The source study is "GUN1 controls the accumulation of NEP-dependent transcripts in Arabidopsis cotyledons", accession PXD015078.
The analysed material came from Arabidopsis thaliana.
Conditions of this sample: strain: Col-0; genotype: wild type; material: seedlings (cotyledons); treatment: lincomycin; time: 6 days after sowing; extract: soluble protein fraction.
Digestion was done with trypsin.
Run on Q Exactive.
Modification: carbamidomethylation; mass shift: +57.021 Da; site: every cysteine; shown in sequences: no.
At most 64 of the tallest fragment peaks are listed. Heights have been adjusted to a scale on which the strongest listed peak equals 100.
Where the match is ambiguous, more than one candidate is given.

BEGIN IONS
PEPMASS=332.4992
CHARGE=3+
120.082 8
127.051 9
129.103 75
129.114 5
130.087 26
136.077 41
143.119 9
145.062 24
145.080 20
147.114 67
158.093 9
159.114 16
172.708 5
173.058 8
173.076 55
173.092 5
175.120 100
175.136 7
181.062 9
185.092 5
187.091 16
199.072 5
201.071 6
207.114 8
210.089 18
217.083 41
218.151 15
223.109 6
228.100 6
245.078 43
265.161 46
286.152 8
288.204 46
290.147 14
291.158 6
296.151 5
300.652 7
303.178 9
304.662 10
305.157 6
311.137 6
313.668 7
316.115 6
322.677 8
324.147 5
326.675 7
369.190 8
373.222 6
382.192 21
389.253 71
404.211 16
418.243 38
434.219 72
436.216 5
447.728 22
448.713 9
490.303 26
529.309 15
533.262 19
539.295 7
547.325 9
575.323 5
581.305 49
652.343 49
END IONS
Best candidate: VDEAYKDR, 0.99
Modifications: none | Elemental formula: C42H66N12O16 | Mass error: +3.8 ppm | Share of listed intensity explained: 27% | Measured neutral mass: 994.476 Da
Peak labels: imm. R (129.114); imm. Y (136.077); y1-17 (158.093); y1 (175.120); y2 (290.147); y4^2+ (291.158); DEA internal (316.115); y5^2+ (326.675); y6-18^2+ (382.192); y3 (418.243); y7^2+ (448.713); y4 (581.305); y5 (652.343)